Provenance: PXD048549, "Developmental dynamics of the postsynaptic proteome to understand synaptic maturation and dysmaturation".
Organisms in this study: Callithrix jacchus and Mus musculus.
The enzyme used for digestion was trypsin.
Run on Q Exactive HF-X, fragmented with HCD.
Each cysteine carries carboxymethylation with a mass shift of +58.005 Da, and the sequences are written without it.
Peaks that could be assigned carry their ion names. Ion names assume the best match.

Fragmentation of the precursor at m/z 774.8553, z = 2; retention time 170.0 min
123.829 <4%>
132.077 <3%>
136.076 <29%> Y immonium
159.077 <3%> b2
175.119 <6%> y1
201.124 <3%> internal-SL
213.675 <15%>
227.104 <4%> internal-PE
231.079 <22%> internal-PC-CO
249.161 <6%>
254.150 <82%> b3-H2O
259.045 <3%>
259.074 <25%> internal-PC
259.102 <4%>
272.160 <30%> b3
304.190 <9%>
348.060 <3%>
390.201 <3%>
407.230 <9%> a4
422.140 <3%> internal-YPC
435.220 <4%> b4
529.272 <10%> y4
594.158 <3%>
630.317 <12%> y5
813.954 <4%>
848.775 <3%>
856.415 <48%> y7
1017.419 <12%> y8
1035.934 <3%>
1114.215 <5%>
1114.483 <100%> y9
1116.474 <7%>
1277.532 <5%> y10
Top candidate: ASLYPCPETPQER (99%)
Molecular formula: C66H101N17O24S
Explained intensity: 85%
Residues whose order the peaks leave open: A1-S2, P7-E8, P10-E12